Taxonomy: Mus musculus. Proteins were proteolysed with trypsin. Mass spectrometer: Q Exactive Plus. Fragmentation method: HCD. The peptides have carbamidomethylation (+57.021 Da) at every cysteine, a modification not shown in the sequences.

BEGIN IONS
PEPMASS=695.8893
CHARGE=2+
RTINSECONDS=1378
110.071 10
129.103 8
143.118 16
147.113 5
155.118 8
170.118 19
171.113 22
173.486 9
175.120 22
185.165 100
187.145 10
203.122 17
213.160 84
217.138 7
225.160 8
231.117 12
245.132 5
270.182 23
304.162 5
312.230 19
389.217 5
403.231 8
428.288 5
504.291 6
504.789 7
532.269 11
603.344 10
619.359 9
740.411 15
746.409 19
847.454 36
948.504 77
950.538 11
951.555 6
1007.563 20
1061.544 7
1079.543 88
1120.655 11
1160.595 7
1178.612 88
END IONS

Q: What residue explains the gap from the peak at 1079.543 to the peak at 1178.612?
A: The two peaks differ by 99.069; this matches valine (V), residue mass 99.068.

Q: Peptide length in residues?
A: Its length is 11 residues.

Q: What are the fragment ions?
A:
- y1+ +R, 175.120
- y2+ +E, 304.162
- y3+ +V, 403.231
- y4+ +E, 532.269
- y5+ +K[hydroxyisobutyryl], 746.409
- y6+ +T, 847.454
- y7+ +T, 948.504
- y8+ +M, 1079.543
- y9+ +V, 1178.612
- b2+ +VI, 213.160
- b3+ +V, 312.230
- y9-H2O+, 1160.595
- a2+, 185.165
- int(VM-CO), 203.122
- int(VM), 231.117

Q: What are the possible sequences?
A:
#1 VIVMTTK[hydroxyisobutyryl]EVER | fairly high

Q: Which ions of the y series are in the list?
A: y1, y2, y3, y4, y5, y6, y7, y8 and y9.

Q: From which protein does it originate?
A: Tyrosine-protein phosphatase non-receptor type 11 (Ptpn11, P35235), residues 352 to 362.

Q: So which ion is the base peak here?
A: m/z 185.165 represents a2+, namely the first 2 residues (VI), charge 1+, minus CO.